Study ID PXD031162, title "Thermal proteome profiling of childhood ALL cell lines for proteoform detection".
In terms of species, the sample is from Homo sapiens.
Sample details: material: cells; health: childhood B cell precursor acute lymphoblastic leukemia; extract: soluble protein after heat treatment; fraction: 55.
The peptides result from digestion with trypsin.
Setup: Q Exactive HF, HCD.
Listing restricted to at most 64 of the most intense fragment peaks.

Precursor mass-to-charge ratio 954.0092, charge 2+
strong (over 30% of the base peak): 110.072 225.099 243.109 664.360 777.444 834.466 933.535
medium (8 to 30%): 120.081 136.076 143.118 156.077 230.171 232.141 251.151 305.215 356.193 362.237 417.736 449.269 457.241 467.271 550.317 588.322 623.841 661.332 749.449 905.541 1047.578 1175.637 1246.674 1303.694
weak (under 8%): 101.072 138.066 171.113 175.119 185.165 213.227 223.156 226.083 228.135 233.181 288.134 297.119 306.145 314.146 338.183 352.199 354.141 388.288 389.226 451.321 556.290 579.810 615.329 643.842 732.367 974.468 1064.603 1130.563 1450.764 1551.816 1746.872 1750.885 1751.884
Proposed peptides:
* [TMTpro]-GSTNLGVNQAGFTLHS [0.90]
Calculated mass: 1905.9869 Da
Precursor error: +8.9 ppm
Matched intensity: 76%
Backbone bonds with an ion: 14 of 15
Protein: Alpha-adducin (ADD1, P35611)
Neutral mass: 1906.004 Da
Peptide ends: one end was not made by the enzyme
Stretches of unproven order: H15-S16
Explained peaks: Q immonium 101.072, H immonium 110.072, F immonium 120.081, internal LG-CO 143.118, internal LG 171.113, internal LH-CO 223.156, y2-H2O+ 225.099, internal NL 228.135, y2+ 243.109, internal LH 251.151, internal GFT-H2O 288.134, cleaved tag 305.215, internal GFT 306.145, internal NQA 314.146, y3-H2O+ 338.183, internal TLH 352.199, y3+ 356.193, b1+ 362.237, b2+ 449.269, y4+ 457.241, b3+ 550.317, y6+ 661.332, b4+ 664.360, y7+ 732.367, a5+ 749.449, b5+ 777.444, b6+ 834.466, a7+ 905.541, b7+ 933.535, y9+ 974.468, b8+ 1047.578, y11+ 1130.563, b9+ 1175.637, b10+ 1246.674, b11+ 1303.694, b12+ 1450.764, b13+ 1551.816